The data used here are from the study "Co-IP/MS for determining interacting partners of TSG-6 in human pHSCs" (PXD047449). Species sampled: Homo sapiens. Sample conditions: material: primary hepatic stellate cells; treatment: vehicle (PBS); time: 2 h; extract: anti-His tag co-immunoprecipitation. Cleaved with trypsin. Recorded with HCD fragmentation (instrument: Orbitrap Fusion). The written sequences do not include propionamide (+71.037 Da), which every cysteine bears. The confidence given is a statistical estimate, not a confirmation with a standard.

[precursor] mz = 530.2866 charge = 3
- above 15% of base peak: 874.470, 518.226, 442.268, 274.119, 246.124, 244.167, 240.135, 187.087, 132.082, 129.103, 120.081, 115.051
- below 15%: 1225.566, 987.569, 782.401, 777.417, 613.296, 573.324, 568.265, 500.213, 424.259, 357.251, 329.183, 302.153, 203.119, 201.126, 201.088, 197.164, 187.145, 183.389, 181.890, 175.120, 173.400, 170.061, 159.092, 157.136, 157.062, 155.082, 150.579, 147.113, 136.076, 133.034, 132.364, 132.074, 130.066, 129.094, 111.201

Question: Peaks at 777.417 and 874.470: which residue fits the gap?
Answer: The gap amounts to 97.053; the matching residue is proline (P) at residue mass 97.053.

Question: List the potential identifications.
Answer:
  SWAEKIPGFTDLPK, near certain

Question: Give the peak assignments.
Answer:
m/z 120.081: imm(F)
m/z 129.103: y1-H2O
m/z 147.113: y1
m/z 159.092: imm(W)
m/z 244.167: y2
m/z 246.124: a2
m/z 274.119: b2
m/z 302.153: int(PGF)
m/z 329.183: int(AEK)
m/z 357.251: y3
m/z 442.268: int(AEKI)
m/z 518.226: int(PGFTD)
m/z 573.324: y5
m/z 777.417: y7
m/z 874.470: y8

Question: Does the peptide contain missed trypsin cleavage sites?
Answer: Missed sites: 1, after K5.

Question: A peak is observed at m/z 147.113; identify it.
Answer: It is y1 at m/z 147.113: the last residue (K), charge 1+.